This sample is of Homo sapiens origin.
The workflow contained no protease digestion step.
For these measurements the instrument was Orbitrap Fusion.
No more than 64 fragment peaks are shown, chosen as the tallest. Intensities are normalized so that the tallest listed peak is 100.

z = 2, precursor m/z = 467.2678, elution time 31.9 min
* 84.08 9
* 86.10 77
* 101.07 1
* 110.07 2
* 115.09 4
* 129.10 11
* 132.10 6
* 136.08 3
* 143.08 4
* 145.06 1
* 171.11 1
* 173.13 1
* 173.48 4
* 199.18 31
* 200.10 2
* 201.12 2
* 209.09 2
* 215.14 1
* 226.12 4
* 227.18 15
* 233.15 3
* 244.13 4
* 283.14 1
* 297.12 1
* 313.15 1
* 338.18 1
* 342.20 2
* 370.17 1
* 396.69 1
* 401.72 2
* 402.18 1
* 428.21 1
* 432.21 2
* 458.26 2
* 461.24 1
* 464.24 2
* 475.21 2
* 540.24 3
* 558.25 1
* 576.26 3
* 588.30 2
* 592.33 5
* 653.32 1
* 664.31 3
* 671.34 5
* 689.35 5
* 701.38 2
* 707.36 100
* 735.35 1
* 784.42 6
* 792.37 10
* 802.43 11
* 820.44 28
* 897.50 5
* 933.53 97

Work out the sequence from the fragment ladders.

From precursor m/z 467.2678 and charge 2+, the neutral mass comes to 932.521 Da.

y fragments, read from the C-terminus, starting with one water and one proton (19.018):
y1 132.10: +113.08 = L/I
y2 233.15: +101.05 = T
y 464.24: +231.09 = perhaps C + K (order unknown)
y 592.33: +128.09 = K
y 707.36: +115.03 = D
y 820.44: +113.08 = L/I
Spacing between the final y ion and MH+: 113.09 = L/I

We read the b series from the N-terminus, starting from a proton (1.007):
b2 227.18: +226.17 = possibly L/I + L/I
b3 342.20: +115.02 = D
b 701.38: +359.18 = a gap, left open
b 802.43: +101.05 = T
From the end of the b ladder to the whole peptide (MH+, less water): 113.09 = L/I

Reading, N- to C-terminus: LLDK(231.09 Da)TL (unresolved stretches are given as masses). Leu and Ile weigh the same, so both are written L.

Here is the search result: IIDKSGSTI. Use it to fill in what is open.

Gap 231.09 -> SGS (231.086)
Its calculated mass is 932.518 Da, and the precursor gives 932.521.

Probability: 99%
Marked peaks: 132.10 y1 | 233.15 y2 | 464.24 y5 | 592.33 y6 | 707.36 y7 | 820.44 y8 | 227.18 b2 | 342.20 b3 | 701.38 b7 | 802.43 b8 | 401.72 b8^2 | 215.14 y2-18 | 689.35 y7-18 | 784.42 b8-18 | 199.18 a2 | 458.26 precursor-18^2 | 933.53 precursor | 145.06 int SG | 244.13 int DK | 84.08 imm K-17 | 86.10 imm L/I